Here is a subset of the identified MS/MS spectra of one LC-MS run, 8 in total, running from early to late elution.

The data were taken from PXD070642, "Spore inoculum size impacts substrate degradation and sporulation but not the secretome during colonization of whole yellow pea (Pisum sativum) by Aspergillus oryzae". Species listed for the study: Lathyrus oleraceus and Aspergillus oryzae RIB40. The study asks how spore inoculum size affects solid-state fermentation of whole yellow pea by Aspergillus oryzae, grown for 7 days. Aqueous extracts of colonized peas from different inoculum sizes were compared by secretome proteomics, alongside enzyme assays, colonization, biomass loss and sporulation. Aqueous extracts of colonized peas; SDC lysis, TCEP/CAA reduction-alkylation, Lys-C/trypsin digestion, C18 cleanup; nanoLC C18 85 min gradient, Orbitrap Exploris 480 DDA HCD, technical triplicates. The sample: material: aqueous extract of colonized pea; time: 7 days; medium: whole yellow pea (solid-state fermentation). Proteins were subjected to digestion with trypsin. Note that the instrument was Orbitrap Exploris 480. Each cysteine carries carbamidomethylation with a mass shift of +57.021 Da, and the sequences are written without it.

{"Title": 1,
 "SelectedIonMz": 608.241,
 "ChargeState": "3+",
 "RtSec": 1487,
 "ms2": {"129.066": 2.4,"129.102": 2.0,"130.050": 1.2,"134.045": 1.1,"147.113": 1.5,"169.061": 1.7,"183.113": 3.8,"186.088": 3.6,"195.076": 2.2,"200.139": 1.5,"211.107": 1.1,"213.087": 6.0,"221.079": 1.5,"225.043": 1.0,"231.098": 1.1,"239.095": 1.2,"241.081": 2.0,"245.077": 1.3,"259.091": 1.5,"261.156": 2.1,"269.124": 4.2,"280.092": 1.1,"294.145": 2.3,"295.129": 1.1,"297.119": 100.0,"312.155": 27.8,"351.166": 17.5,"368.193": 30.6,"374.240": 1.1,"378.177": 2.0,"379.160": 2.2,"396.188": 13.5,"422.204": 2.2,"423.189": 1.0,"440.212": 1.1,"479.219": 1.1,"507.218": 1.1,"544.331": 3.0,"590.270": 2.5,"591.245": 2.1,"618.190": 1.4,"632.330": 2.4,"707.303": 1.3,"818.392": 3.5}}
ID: EDDEEEEQGEEEINK isolated at M+1
Probability correct: 0.85
Not ruled out: something else (confidence 0.15)
Bond coverage: 7 of 14
Peaks accounted for: 129.102: y1-H2O, 147.113: y1, 245.077: b2, 261.156: y2, 374.240: y3, 618.190: b5, 632.330: y5, 818.392: y7

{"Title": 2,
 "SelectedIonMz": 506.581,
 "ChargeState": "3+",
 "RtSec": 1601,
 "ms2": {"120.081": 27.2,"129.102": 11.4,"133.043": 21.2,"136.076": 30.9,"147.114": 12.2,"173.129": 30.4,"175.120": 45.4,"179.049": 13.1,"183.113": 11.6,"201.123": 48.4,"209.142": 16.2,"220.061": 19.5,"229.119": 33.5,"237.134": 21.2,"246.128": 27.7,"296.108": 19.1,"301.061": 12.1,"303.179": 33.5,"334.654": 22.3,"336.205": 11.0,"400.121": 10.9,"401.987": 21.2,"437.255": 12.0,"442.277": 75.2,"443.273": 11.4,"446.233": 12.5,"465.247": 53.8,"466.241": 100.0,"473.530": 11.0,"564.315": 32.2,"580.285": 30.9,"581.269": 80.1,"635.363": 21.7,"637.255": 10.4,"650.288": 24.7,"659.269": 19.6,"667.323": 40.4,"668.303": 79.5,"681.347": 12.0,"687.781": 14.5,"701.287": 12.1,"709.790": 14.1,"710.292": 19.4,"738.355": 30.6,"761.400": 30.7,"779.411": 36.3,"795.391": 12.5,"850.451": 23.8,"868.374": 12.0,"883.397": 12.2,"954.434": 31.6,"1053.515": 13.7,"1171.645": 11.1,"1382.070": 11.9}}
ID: VEVHVASGASN(+0.98)YQR
Probability correct: 0.95
Bond coverage: 10 of 13
Peaks accounted for: 136.076: Y immonium, 175.120: y1, 201.123: a2, 209.142: VH-CO internal, 229.119: b2, 237.134: VH internal, 303.179: y2, 334.654: y5 2+, 336.205: VHV internal, 437.255: a4, 465.247: b4, 466.241: y3, 564.315: b5, 581.269: y4, 635.363: b6, 650.288: y5-H2O, 668.303: y5, 761.400: b8-H2O, 779.411: b8, 850.451: b9, 883.397: y8, 954.434: y9, 1053.515: y10

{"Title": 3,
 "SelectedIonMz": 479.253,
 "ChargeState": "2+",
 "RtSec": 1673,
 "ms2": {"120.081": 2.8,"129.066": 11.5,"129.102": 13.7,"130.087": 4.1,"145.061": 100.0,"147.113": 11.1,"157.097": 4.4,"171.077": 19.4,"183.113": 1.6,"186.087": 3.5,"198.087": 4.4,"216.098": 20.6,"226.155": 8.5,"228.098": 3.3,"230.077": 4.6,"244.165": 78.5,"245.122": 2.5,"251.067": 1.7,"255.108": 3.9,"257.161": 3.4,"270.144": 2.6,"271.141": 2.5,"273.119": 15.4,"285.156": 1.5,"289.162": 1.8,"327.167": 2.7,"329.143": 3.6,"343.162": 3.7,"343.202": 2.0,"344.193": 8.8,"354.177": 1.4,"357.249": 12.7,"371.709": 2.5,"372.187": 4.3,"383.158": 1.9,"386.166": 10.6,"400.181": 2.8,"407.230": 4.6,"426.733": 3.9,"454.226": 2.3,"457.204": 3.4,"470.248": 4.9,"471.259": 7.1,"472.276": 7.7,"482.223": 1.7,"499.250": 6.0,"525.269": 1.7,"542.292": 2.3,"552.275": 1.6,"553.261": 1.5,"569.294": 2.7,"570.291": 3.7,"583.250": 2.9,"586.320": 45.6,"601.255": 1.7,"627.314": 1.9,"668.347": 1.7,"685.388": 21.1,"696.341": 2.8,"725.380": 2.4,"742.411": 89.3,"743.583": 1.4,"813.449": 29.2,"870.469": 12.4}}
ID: SGAGVNDLPK
Probability correct: 0.99
Bond coverage: 9 of 9; Peptide ends: one end was not made by the enzyme
Peaks accounted for: 129.066: GA internal, 129.102: y1-H2O, 130.087: y1-NH3, 145.061: b2, 147.113: y1, 157.097: GV internal, 186.087: GAG internal, 198.087: b3-H2O, 216.098: b3, 226.155: y2-H2O, 230.077: ND internal, 244.165: y2, 245.122: a4, 255.108: b4-H2O, 271.141: GVN internal, 273.119: b4, 285.156: GAGV internal, 329.143: VND internal, 343.162: NDL internal, 344.193: a5, 354.177: b5-H2O, 357.249: y3, 371.709: y7 2+, 372.187: b5, 386.166: GVND internal, 407.230: y8 2+, 426.733: y9-H2O 2+, 470.248: prec-H2O 2+, 472.276: y4, 569.294: y5-NH3, 583.250: b7-H2O, 586.320: y5, 601.255: b7, 685.388: y6, 725.380: y7-NH3, 742.411: y7, 813.449: y8, 870.469: y9

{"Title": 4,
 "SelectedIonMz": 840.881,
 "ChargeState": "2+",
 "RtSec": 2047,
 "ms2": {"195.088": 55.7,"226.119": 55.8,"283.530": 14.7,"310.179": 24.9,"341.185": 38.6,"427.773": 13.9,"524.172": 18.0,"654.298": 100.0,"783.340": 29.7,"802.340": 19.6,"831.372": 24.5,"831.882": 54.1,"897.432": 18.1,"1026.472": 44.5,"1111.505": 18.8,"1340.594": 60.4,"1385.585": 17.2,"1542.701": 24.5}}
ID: HGTCINTIEPSCYK isolated at M+1
Probability correct: 0.90
Bond coverage: 6 of 13
Peaks accounted for: 195.088: b2, 310.179: y2, 654.298: y5, 783.340: y6, 831.372: prec-H2O 2+, 831.882: prec-NH3 2+, 897.432: b8, 1026.472: b9, 1111.505: y9, 1542.701: y13

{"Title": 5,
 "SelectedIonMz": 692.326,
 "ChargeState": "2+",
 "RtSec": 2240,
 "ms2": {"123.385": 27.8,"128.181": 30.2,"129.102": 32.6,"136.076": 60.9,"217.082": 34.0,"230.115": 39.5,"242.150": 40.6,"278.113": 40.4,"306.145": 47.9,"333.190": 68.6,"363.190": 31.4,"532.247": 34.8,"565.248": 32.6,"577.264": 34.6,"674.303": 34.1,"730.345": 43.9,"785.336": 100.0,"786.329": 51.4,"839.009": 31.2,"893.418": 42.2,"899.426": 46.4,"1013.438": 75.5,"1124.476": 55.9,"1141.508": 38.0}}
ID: GAIQDIGYDSSEK isolated at M+1
Probability correct: 0.90
Bond coverage: 5 of 12
Peaks accounted for: 129.102: y1-H2O, 136.076: Y immonium, 217.082: SE internal, 242.150: b3, 363.190: y3, 565.248: y5, 785.336: y7, 1013.438: y9, 1124.476: y10-NH3, 1141.508: y10

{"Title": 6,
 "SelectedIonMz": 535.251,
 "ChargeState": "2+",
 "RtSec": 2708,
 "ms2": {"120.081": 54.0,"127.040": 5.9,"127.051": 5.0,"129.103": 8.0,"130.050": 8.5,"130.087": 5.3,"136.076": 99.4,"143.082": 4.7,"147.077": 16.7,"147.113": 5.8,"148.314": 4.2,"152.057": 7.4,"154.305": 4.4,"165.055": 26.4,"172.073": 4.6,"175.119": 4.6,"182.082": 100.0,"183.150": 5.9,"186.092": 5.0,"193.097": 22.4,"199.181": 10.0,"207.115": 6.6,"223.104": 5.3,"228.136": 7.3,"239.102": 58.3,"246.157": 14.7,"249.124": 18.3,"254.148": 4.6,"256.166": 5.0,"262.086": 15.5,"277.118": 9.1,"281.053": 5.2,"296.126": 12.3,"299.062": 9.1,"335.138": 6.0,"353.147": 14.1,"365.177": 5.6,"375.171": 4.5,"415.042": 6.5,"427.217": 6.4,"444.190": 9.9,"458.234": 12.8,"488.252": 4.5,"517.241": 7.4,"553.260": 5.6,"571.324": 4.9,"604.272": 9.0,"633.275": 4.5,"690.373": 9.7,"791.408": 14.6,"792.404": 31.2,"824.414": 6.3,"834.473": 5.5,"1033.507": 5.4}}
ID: AAINM(+15.99)SLGGGY
Probability correct: 0.99
Bond coverage: 8 of 10; Peptide ends: one end was not made by the enzyme
Peaks accounted for: 136.076: Y immonium, 143.082: b2, 172.073: GGG internal, 182.082: y1, 228.136: IN internal, 239.102: y2, 256.166: b3, 262.086: NM(+15.99) internal, 296.126: y3, 335.138: y4-H2O, 353.147: y4, 375.171: INM(+15.99) internal, 517.241: b5, 553.260: y6, 604.272: b6

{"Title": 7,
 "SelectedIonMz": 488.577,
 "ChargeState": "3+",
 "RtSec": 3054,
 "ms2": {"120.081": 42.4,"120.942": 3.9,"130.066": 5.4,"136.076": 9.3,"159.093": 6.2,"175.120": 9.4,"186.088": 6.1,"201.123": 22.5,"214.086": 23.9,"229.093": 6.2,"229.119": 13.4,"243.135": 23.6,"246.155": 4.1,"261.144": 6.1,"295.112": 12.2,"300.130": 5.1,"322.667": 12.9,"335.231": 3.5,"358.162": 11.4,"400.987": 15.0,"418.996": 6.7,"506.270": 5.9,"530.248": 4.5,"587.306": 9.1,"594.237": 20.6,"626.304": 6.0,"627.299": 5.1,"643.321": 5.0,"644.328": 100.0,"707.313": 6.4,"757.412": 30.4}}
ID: FM(+15.99)ANNLIGGFHAR
Probability correct: 0.99
Bond coverage: 7 of 12; Peptide ends: one end was not made by the enzyme
Peaks accounted for: 120.081: F immonium, 175.120: y1, 186.088: AN internal, 229.093: NN internal, 246.155: y2, 295.112: b2, 300.130: ANN internal, 322.667: y6 2+, 587.306: y5, 594.237: b5, 627.299: y6-NH3, 643.321: b6-CH4SO, 644.328: y6, 707.313: b6, 757.412: y7

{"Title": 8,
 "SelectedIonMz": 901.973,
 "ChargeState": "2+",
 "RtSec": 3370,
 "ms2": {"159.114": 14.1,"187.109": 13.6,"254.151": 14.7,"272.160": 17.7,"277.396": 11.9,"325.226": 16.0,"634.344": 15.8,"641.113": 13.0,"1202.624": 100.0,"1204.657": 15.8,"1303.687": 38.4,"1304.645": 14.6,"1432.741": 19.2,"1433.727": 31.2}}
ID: LASVETPASIEAASELSK
Probability correct: 0.90
Bond coverage: 5 of 17; Peptide ends: one end was not made by the enzyme
Peaks accounted for: 159.114: SV-CO internal, 187.109: SV internal, 254.151: b3-H2O, 272.160: b3, 634.344: y6, 1202.624: y12, 1303.687: y13, 1432.741: y14